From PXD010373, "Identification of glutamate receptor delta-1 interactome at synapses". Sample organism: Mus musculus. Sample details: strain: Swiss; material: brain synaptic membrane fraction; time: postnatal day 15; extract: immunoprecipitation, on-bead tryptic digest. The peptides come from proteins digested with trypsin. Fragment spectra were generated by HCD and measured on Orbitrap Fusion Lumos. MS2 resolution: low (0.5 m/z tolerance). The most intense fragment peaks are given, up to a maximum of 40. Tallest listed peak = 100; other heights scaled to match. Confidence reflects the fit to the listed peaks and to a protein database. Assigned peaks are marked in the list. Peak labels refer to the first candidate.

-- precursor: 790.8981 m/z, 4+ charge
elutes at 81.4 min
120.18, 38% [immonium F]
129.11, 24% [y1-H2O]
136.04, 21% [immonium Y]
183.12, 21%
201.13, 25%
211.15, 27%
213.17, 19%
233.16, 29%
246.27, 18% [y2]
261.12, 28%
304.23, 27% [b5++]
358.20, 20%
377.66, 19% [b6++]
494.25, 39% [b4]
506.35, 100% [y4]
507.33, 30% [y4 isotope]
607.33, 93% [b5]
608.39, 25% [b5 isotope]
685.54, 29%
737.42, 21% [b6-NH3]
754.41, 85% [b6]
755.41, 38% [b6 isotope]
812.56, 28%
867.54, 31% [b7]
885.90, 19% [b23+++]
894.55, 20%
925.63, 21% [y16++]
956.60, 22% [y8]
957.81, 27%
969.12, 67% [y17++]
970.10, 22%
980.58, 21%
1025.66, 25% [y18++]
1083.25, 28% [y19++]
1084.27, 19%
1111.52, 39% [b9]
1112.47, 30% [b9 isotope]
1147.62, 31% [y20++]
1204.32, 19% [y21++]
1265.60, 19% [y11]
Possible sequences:
  HQNNIFIEDISDIVEKHTASTFDPYVK (prob. 90%)
Modified residues: none | Elemental formula: C142H214N36O46 | Calculated monoisotopic mass: 3159.5513 Da | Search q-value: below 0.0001 | Protein match: Rho guanine nucleotide exchange factor 26 (Arhgef26, D3YYY8) | Residues: 503-529 | Residues whose order the peaks leave open: H1-N4, D12-K16, H17-A19, S20-D23, P24-Y25, V26-K27